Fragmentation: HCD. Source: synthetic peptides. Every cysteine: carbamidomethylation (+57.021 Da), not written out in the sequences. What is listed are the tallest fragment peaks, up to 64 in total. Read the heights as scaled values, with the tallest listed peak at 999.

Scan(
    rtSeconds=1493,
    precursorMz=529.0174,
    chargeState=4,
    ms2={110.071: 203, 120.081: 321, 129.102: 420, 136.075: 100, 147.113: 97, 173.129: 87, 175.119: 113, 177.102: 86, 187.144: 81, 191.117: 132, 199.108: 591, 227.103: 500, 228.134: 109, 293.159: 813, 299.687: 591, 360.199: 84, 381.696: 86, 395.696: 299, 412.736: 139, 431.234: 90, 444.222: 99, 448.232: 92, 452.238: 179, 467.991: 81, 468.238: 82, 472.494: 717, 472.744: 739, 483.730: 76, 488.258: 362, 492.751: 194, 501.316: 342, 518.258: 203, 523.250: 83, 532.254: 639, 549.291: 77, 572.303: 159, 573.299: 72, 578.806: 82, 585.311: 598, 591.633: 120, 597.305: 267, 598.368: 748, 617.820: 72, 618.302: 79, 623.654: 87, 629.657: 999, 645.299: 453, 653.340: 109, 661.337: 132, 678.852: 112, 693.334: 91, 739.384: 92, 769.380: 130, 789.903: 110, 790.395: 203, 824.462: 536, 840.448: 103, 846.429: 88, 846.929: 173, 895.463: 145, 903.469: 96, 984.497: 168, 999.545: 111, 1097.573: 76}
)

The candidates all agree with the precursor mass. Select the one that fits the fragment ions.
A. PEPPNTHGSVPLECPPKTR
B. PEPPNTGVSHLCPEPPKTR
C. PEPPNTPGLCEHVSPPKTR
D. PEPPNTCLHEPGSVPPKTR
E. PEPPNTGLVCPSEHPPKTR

B - PEPPNTGVSHLCPEPPKTR. Match counts for b and y ions: 14 for A, 20 for B, 12 for C, 11 for D and 12 for E.

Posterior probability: 0.99
Labelled peaks: y1 = 175.119, y4 = 501.316, y5 = 598.368, y5++ = 299.687, y7 = 824.462, y7++ = 412.736, y8 = 984.497, y8++ = 492.751, y9 = 1097.573, y9++ = 549.291, y10++ = 617.820, y11++ = 661.337, y13++ = 739.384, y14++ = 789.903, y15++ = 846.929, y16++ = 895.463, y16+++ = 597.305, y16++++ = 448.232, y17+++ = 629.657, y17++++ = 472.494, b2 = 227.103, b12++ = 645.299, a2 = 199.108, imm(H) = 110.071, y17++++ 13C = 472.744